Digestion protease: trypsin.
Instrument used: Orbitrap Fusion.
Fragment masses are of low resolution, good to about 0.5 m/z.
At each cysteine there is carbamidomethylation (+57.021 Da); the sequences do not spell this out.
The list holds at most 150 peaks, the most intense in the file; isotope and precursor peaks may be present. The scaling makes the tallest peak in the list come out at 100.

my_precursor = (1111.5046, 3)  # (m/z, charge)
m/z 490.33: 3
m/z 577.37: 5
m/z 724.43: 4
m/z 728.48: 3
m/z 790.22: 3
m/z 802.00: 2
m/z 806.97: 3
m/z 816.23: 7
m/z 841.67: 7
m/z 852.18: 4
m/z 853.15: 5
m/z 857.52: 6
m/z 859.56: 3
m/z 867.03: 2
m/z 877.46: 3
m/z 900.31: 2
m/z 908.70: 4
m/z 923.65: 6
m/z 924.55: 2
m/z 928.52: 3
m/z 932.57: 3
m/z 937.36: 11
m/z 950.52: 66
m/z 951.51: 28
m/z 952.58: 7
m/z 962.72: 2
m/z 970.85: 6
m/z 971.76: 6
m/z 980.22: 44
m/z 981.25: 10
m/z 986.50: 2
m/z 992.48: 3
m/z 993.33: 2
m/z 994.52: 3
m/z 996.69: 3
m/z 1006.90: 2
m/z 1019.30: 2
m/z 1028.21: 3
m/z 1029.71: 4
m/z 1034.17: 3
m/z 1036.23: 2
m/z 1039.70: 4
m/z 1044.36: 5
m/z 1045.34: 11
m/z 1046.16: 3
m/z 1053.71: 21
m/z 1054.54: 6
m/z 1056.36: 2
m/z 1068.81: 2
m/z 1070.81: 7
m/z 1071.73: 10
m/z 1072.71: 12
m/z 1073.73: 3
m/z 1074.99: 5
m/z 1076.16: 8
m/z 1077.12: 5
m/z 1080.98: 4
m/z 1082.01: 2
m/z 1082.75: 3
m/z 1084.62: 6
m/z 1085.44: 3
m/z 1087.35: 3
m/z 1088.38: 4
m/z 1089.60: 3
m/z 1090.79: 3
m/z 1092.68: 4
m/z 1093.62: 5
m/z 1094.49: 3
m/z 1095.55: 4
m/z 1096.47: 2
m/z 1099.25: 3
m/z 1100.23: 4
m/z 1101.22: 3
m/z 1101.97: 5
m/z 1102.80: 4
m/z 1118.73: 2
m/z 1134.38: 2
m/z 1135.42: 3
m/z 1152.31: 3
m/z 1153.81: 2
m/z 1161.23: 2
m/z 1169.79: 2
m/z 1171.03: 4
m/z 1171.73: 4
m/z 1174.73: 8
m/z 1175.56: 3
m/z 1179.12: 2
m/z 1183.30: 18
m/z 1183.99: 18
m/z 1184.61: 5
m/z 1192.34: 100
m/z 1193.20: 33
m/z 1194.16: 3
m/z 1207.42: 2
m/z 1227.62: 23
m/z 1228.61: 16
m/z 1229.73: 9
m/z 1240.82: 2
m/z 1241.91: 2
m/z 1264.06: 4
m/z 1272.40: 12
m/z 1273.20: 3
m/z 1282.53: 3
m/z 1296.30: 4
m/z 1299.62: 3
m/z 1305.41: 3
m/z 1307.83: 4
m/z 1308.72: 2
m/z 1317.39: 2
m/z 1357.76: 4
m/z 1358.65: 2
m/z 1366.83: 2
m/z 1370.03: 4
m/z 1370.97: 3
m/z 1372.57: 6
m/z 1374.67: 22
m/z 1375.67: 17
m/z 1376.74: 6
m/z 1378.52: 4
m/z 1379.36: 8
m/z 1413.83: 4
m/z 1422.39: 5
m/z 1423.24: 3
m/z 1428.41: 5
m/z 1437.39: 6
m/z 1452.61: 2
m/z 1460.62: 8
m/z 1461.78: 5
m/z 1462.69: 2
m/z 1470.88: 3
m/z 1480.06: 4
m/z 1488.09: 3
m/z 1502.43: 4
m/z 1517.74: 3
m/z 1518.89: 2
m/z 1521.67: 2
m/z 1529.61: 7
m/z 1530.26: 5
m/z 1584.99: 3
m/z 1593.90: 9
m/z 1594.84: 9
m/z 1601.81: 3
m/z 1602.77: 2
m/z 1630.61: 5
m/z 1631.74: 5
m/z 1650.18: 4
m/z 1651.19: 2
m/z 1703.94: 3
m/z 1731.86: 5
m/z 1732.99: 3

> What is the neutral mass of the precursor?
3331.492 Da, the result of (m/z minus 1.00728) times 3.

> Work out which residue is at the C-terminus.
K, that is, lysine.

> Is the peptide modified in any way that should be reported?
No reportable modification.

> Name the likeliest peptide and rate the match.
DTLMEEASDIHSMGLTNLFNYPEFSDVEK - almost certain

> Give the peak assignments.
490.33 (y4), 577.37 (y5), 724.43 (y6), 950.52 (y8), 1227.62 (y10), 1374.67 (y11), 1601.81 (y13), 937.36 (y16 2+), 1272.40 (y22 2+), 877.46 (b8), 992.48 (b9), 1460.62 (b13), 1517.74 (b14), 1731.86 (b16), 980.22 (b18 2+), 1053.71 (b19 2+), 1192.34 (b21 2+), 1593.90 (b28 2+), 1183.30 (b21-H2O 2+), 951.51 (y8 iso1), 1375.67 (y11 iso1), 1461.78 (b13 iso1), 1518.89 (b14 iso1), 1602.77 (y13 iso1), 1732.99 (b16 iso1)

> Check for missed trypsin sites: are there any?
No, none.

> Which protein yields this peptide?
Heat-inducible transcription repressor HrcA (hrcA, A0AAC9QTU8), residues 222 to 250.

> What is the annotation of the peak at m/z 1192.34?
At m/z 1192.34 the ion is b21 2+, which denotes the first 21 residues (DTLMEEASDIHSMGLTNLFNY), charge 2+.